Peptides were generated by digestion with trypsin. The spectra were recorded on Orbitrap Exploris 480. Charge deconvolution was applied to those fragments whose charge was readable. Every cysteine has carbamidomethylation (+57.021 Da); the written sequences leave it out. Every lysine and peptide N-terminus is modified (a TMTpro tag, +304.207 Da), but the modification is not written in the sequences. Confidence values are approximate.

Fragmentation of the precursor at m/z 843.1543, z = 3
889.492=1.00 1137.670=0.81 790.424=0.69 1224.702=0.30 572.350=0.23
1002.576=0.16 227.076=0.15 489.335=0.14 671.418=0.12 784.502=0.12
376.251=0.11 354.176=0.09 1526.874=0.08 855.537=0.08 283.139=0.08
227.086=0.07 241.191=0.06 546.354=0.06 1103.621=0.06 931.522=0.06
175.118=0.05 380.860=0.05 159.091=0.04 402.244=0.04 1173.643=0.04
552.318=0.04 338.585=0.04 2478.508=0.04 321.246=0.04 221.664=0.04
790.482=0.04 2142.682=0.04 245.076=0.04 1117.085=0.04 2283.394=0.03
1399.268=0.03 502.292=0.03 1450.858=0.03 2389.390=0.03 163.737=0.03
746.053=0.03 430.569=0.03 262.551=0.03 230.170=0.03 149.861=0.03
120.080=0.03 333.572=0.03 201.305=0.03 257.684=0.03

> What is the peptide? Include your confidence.
ALGEDVITSLSPGQALVGIVQR
P(correct): 0.99
Other possibilities: none close

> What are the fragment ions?
175.118 y1+, 245.076 internal-ED, 283.139 internal-PGQ, 354.176 internal-PGQA, 376.251 b1+, 402.244 y3+, 489.335 b2+, 546.354 b3+, 572.350 y5+, 671.418 y6+, 784.502 y7+, 790.424 b5+, 855.537 y8+, 889.492 b6+, 1002.576 b7+, 1103.621 b8+, 1137.670 y11+, 1224.702 y12+

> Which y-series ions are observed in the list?
y1, y3, y5, y6, y7, y8, y11 and y12.

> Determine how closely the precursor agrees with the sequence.
The expected m/z is 843.1520, making the error +2.7 ppm.

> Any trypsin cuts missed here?
Missed cleavages: none.